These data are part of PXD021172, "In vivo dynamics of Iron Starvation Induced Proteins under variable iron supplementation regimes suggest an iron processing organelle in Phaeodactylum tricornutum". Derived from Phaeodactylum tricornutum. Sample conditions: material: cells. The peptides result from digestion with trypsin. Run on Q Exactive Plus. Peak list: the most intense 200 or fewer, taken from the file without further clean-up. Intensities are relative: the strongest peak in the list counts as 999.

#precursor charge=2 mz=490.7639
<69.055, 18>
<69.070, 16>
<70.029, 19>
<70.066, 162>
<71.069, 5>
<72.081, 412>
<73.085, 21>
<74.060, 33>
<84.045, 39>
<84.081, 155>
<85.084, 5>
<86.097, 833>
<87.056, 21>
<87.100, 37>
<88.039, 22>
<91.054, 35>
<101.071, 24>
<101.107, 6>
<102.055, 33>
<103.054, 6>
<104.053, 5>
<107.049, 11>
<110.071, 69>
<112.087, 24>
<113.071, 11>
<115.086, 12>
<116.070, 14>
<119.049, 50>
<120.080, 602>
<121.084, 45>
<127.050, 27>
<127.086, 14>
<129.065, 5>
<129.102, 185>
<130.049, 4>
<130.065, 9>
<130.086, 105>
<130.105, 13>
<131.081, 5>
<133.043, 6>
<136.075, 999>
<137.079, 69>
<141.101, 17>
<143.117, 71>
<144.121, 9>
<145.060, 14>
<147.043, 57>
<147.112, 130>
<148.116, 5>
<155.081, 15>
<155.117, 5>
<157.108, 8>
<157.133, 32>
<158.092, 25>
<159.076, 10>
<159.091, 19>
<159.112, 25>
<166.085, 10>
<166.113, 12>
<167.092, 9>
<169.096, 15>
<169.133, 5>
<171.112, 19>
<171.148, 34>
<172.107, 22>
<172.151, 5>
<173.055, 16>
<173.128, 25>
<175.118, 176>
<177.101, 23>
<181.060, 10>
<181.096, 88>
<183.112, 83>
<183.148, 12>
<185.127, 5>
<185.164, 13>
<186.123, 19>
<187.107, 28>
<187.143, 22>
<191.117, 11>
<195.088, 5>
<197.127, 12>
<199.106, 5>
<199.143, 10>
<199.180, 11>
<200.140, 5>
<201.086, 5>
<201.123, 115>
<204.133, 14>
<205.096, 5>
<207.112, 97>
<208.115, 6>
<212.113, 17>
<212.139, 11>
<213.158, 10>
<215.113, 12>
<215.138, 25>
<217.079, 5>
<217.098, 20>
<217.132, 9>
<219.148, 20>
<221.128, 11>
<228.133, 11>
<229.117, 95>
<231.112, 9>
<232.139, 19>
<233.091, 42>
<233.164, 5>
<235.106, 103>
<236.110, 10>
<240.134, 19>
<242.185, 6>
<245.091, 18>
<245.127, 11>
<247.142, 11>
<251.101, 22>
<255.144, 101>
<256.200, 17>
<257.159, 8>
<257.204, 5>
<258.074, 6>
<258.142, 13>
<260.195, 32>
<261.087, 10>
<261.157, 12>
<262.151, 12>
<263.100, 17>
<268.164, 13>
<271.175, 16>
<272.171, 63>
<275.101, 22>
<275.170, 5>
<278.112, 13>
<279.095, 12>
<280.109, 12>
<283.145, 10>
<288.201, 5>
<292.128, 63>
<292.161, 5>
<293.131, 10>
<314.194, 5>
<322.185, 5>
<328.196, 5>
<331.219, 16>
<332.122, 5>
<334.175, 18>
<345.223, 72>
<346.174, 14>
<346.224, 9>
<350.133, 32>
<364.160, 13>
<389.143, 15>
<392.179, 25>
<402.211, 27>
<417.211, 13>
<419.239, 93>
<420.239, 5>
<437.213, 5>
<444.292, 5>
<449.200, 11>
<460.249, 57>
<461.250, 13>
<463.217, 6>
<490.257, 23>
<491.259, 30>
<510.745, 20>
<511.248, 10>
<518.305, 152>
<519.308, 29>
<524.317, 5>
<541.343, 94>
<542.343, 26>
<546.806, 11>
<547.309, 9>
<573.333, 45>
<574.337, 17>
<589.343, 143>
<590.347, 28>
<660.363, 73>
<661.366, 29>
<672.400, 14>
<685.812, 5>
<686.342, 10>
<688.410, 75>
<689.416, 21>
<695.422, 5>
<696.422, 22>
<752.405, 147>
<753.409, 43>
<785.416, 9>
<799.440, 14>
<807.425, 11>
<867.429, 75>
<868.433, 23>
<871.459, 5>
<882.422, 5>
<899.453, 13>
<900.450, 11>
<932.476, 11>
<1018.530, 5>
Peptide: LDYAVFPR (confidence 99%)
Calculated monoisotopic mass: 979.5127 Da
Error: +0.5 ppm
Matched intensity: 61%
Bond coverage: 7 of 7
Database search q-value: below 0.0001
Taxon: Phaeodactylum tricornutum
Observed mass: 979.513 Da
Stretches of unproven order: none
Assignments: immonium Y (136.075); immonium L/I (86.097); immonium F (120.080); immonium V (72.081); y1 (175.118); immonium P (70.066); y4 (518.305); y6 (752.405); y5 (589.343); a2 (201.123); internal YA (235.106); y2-NH3 (255.144); internal YA-CO (207.112); b2 (229.117); y3 (419.239); y7 (867.429); internal AV-CO (143.117); immonium Y iso1 (137.079); y2 (272.171); immonium F iso1 (121.084); y6 iso1 (753.409); immonium L/I iso1 (87.100); internal DYA (350.133); y4 iso1 (519.308); y5 iso1 (590.347); y3-NH3 (402.211); b3 (392.179); y1-NH3 (158.092); immonium R-NH3 (112.087); y7 iso1 (868.433); internal DY-CO (251.101); immonium D (88.039); immonium V iso1 (73.085); internal VF-CO (219.148); internal AV (171.112); internal YAV (334.175); internal DY (279.095); internal FP (245.127); internal VF (247.142); internal DYAV (449.200); internal YA iso1 (236.110); internal FP-CO (217.132); internal AV-CO iso1 (144.121); y1-H2O (157.108); internal YA-CO iso1 (208.115); b4 (463.217); immonium P iso1 (71.069); y3 iso1 (420.239)
Probable second peptide in the scan: GDFSIDLGR, 2+, precursor 490.25. Ions: b2 (173.055); y2 (232.139); y3 (345.223); y4 (460.249); y5 (573.333); y6 (660.363)